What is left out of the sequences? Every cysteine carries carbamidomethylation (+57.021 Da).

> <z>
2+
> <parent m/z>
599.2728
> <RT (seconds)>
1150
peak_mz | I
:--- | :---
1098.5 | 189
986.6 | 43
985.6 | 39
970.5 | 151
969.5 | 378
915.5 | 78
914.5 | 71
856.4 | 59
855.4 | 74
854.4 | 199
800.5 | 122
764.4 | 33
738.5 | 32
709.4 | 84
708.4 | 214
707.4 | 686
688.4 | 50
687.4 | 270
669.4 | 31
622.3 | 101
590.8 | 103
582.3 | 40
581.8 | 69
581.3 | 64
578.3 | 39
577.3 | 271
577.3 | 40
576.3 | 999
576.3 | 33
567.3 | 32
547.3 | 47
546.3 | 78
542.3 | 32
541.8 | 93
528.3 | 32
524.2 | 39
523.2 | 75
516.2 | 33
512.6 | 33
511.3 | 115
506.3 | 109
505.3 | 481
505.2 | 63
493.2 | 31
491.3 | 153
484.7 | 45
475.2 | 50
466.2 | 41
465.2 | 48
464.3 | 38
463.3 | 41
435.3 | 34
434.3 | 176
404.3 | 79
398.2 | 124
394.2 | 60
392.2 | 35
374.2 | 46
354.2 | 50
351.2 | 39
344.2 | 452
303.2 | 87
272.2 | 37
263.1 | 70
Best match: VEDFMAAMQR
Confidence: 99%
Could also be: nothing close
Modified residues: none; Elemental formula: C50H80N14O16S2; Calculated mass: 1196.5318 Da; Precursor mass error: -0.6 ppm; Intensity explained: 61%; Backbone bonds with an ion: 8 of 9; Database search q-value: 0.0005; Measured neutral mass: 1196.531 Da; Cleavage: one end was not made by the enzyme; Order not shown by the fragments: Q9-R10
Marked peaks:
| m/z | ion |
|---|---|
| 576.3 | y_5 |
| 707.4 | y_6 |
| 505.3 | y_4 |
| 344.2 | b_3 |
| 969.5 | y_8 |
| 708.4 | y_6 M+1 |
| 854.4 | y_7 |
| 1098.5 | y_9 |
| 434.3 | y_3 |
| 491.3 | b_4 |
| 970.5 | y_8 M+1 |
| 506.3 | y_4 M+1 |
| 622.3 | b_5 |
| 303.2 | y_2 |
| 855.4 | y_7 M+1 |
| 354.2 | y_6++ |
| 463.3 | a_4 |
| 577.3 | y_5 M+1 |
| 435.3 | y_3 M+1 |
| 764.4 | b_7 |

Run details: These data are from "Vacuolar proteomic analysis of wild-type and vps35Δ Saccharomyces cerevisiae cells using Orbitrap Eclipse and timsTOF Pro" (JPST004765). The sample analysed here came from Saccharomyces cerevisiae. Digestion of the proteins employed trypsin. Low-resolution MS/MS; allow 0.5 m/z on fragment masses.